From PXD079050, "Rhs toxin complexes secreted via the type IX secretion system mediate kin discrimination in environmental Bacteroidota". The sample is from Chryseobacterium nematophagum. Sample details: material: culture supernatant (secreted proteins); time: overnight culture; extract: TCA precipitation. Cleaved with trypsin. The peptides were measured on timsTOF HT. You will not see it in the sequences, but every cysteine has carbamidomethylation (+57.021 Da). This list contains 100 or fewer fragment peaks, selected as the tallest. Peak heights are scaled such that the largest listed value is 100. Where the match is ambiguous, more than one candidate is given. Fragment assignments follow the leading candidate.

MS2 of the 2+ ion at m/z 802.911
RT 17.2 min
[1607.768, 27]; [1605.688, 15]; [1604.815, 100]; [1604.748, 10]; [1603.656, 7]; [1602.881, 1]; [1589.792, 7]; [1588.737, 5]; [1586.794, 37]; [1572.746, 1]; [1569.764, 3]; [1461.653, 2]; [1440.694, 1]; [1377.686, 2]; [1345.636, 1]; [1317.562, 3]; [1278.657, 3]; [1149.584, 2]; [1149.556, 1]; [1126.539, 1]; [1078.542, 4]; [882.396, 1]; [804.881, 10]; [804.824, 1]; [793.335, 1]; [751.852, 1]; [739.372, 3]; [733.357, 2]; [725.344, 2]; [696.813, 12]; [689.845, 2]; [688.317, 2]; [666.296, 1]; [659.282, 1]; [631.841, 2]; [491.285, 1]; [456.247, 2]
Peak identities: 491.285 y4+, 1078.542 y9+, 1149.584 y10+ +A, 631.841 y11++ +I, 1377.686 y12+ +D, 456.247 b4+, 725.344 b7-H2O+, 1440.694 b13-H2O+, 1604.815 precursor+
ID: QVDIATDNKEESKK (0.90)
Modified residues: none
Chemical formula: C66H113N19O27
Matched intensity: 42%
Backbone bonds with an ion: 5 of 13
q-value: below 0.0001
From protein: Lipoprotein (D1632_08580, A0A3M7LA63)
Protein positions: 25-38
Protein's organism: Chryseobacterium nematophagum
Observed mass: 1603.807 Da
Order not fixed by the main ion series: Q1-V2, T6-E10, E11-K14